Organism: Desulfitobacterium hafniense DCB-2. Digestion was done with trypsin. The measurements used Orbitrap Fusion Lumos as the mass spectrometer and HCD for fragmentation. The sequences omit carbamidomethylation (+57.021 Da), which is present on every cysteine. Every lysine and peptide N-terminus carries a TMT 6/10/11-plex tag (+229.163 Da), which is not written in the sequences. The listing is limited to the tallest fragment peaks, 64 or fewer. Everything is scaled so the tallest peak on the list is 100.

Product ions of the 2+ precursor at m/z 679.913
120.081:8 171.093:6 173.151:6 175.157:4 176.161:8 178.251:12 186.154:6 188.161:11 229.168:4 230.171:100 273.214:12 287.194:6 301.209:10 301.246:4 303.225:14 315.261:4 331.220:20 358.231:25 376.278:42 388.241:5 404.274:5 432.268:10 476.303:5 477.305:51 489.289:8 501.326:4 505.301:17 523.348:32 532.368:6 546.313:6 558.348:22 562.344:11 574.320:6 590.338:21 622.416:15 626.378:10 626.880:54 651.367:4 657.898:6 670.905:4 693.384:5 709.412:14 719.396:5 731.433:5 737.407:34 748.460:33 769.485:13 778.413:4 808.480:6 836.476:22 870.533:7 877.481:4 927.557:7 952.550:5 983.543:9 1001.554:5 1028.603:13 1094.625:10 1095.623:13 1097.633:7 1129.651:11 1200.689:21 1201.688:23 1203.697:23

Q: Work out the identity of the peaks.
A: 376.278 -> y1 +K; 523.348 -> y2 +F; 622.416 -> y3 +V; 769.485 -> y4 +F; 870.533 -> y5 +T; 927.557 -> y6 +G; 1028.603 -> y7 +T; 331.220 -> b1 +T; 432.268 -> b2 +T; 489.289 -> b3 +G; 590.338 -> b4 +T; 737.407 -> b5 +F; 836.476 -> b6 +V; 983.543 -> b7 +F; 719.396 -> b5-H2O; 303.225 -> a1; 404.274 -> a2; 562.344 -> a4; 709.412 -> a5; 808.480 -> a6; 670.905 -> precursor-H2O++; 120.081 -> Imm-F; 230.171 -> intact tag

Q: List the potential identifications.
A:
  TTGTFVFK	0.99

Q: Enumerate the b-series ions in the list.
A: b1, b2, b3, b4, b5, b6 and b7.